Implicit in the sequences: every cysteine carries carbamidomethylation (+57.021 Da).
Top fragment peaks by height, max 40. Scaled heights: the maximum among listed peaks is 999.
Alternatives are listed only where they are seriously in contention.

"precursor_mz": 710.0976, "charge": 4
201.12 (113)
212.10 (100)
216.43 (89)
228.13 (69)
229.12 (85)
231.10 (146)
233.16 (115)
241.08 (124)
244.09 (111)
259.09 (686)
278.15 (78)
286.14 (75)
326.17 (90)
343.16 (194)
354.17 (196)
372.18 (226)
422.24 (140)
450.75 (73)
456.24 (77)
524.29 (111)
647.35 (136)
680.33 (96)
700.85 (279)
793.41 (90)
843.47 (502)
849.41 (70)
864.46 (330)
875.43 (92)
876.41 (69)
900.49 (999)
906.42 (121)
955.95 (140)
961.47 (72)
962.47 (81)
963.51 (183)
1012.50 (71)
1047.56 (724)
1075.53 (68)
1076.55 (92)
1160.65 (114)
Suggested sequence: ATGIDLENIVYYKDETHYFVM[+15.9949]TAK
Confidence in the match: 0.60
Matched peaks: y2-NH3+ = 201.12 | b3-H2O+ = 212.10 | y7+ = 875.43 | y14++ = 906.42 | y15++ = 955.95 | y8+ = 1012.50

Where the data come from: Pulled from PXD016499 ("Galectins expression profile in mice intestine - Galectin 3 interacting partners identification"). Material from Mus musculus was analysed. Sample conditions: strain: C57BL/6; material: jejunum enterocytes. Digestion: trypsin. Peptide fragmentation: HCD.